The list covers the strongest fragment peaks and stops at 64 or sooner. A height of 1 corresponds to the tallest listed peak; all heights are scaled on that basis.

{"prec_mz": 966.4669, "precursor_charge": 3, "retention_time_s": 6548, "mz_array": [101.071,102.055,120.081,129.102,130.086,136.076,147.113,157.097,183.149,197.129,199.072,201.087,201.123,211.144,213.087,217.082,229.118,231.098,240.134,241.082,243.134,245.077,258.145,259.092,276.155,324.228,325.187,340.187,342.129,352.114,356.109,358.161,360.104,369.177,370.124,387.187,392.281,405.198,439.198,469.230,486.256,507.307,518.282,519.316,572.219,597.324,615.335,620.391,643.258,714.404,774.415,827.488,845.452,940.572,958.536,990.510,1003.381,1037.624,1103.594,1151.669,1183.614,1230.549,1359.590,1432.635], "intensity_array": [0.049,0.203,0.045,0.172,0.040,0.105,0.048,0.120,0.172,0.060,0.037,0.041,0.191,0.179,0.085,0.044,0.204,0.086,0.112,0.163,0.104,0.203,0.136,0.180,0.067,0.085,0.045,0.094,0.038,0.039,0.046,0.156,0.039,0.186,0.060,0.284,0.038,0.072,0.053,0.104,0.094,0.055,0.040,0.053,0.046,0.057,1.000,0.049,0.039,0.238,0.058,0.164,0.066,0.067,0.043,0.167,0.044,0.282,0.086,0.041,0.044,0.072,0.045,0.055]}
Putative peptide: (+43.01)-LTEVQDDKEEEEEENPLLVPLEEK
Estimated confidence: very strong
Molecular formula: C123H197N29O51; Matched intensity: 76%; Backbone bonds with an ion: 16 of 23; Organism: Homo sapiens; Precursor neutral mass: 2896.379 Da; Order not fixed by the main ion series: Q5-E10
Identified fragments: 147.113 = y1 | 276.155 = y2 | 405.198 = y3 | 518.282 = y4 | 615.335 = y5 | 714.404 = y6 | 827.488 = y7 | 940.572 = y8 | 1037.624 = y9 | 519.316 = y9²⁺ | 1151.669 = y10 | 157.097 = b1 | 258.145 = b2 | 387.187 = b3 | 486.256 = b4 | 1230.549 = b10 | 1359.590 = b11 | 130.086 = y1-NH3 | 597.324 = y5-H2O | 240.134 = b2-H2O | 369.177 = b3-H2O | 129.102 = a1 | 183.149 = int(PL-CO) | 197.129 = int(VP) | 201.123 = int(EV-CO) | 211.144 = int(PL) | 213.087 = int(TE-H2O) | 229.118 = int(EV) | 231.098 = int(TE) | 241.082 = int(EE-H2O) | 243.134 = int(LE) | 259.092 = int(EE) | 324.228 = int(PLL) | 325.187 = int(NPL) | 340.187 = int(PLE) | 469.230 = int(PLEE) | 101.071 = imm. Q | 102.055 = imm. E

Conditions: The sample material stems from Homo sapiens. Sample details: material: T lymphocyte nuclei; extract: TiO2 phosphopeptide enrichment; silac mix: resting vs IL-2 stimulated 5 min. Enzyme used for proteolysis: trypsin. The peptide ions were fragmented by HCD.